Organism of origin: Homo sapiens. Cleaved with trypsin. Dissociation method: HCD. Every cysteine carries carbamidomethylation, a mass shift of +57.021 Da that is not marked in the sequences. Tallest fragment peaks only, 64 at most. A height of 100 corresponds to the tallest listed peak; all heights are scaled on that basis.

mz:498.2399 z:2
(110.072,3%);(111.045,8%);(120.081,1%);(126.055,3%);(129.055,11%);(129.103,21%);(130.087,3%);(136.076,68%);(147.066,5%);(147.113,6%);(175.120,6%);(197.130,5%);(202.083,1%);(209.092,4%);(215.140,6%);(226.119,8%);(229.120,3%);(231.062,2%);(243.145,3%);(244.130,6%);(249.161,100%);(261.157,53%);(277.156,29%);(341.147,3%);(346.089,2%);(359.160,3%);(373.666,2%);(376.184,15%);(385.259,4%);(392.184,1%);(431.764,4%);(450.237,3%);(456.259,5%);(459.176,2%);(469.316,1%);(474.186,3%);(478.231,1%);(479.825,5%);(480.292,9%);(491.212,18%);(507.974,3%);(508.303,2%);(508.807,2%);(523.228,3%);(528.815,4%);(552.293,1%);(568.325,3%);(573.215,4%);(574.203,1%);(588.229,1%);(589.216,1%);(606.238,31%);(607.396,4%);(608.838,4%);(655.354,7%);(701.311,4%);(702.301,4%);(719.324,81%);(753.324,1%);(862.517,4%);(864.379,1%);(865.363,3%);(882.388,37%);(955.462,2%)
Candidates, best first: {"IYIDDN(deam)NK": "99%"}
Precursor error: +4.5 ppm; Share of listed intensity explained: 78%; Source protein: Phosphatidylinositol 5-phosphate 4-kinase type-2 alpha (PIP4K2A, P48426); Residues: 245-252; Organism: Homo sapiens; Neutral mass: 994.465 Da
Peak assignments: 249.16 a2, 719.32 y6, 136.08 imm Y, 261.16 y2, 882.39 y7, 606.24 y5, 277.16 b2, 129.10 y1-H2O, 491.21 y4, 376.18 y3, 244.13 y2-NH3, 147.11 y1, 702.30 y6-NH3, 701.31 y6-H2O, 865.36 y7-NH3, 229.12 ID internal, 130.09 y1-NH3, 474.19 y4-NH3, 243.15 y2-H2O, 359.16 y3-NH3, 231.06 DD internal, 346.09 DDN(deam) internal, 459.18 IDDN(deam) internal, 588.23 y5-H2O, 864.38 y7-H2O, 589.22 y5-NH3, 392.18 YID internal